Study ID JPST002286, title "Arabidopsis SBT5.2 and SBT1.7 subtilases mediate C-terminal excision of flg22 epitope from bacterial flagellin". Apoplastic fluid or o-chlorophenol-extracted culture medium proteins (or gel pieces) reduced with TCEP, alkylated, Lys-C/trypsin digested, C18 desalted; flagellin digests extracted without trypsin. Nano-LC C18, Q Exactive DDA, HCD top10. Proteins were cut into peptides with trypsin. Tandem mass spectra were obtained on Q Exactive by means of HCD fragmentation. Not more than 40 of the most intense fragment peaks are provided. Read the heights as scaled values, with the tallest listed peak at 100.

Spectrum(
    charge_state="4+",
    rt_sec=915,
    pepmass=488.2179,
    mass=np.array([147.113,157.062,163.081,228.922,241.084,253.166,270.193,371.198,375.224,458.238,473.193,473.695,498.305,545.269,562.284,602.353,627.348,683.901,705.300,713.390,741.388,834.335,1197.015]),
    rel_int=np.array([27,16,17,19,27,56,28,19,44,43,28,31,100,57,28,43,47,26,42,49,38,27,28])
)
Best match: LRIDENSC[Carbamidomethyl]QEC[Carbamidomethyl]SSSHK
Confidence: 99%
Modifications: carbamidomethylation on C8 and carbamidomethylation on C11 | Theoretical neutral mass: 1948.8367 Da | Intensity explained: 59% | Backbone bonds with an ion: 8 of 15 | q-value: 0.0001 | Observed mass: 1948.842 Da | Order taken from the database: L1-R2, I3-D4, S7-E10, S13-H15
Explained peaks: 498.31 (b4) | 545.27 (y5) | 253.17 (b2-17) | 627.35 (b5) | 458.24 (y4) | 705.30 (y6) | 741.39 (b6) | 473.70 (y8-17^2 isotope) | 270.19 (b2) | 473.19 (y8-17^2) | 147.11 (y1)